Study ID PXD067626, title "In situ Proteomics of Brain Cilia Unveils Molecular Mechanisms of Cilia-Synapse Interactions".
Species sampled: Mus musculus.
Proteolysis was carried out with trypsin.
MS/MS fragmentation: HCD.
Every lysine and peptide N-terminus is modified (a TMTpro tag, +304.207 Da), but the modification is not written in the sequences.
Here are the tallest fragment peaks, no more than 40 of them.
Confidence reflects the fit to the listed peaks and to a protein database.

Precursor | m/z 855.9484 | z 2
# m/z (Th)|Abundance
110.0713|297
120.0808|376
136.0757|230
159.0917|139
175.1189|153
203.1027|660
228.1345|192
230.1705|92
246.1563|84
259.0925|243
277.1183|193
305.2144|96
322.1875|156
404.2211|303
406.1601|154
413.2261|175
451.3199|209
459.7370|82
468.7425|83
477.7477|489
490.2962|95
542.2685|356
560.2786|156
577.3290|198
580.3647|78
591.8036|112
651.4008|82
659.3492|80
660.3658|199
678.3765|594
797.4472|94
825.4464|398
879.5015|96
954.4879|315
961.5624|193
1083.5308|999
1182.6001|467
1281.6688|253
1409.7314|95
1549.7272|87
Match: NASTFEEVVQVPS - 99%
Modifications: only the fixed ones; Monoisotopic mass: 1709.8797 Da; Precursor mass error: +1.5 ppm; Bonds covered: 10 of 12; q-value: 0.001; Source protein: Src substrate cortactin (Cttn, Q60598); Protein positions: 320-332; Measured neutral mass: 1709.882 Da; Specificity: one end was not made by the enzyme; Stretches of unproven order: N1-A2, P12-S13
Peak annotations: 1083.53 -> b7 | 203.10 -> y2 | 678.38 -> b4 | 1182.60 -> b8 | 825.45 -> b5 | 120.08 -> imm. F | 954.49 -> b6 | 1281.67 -> b9 | 259.09 -> int(EE) | 660.37 -> b4-H2O | 577.33 -> b3 | 277.12 -> int(FE) | 228.13 -> int(VQ) | 406.16 -> int(FEE) | 305.21 -> tag ion | 490.30 -> b2 | 1409.73 -> b10 | 797.45 -> a5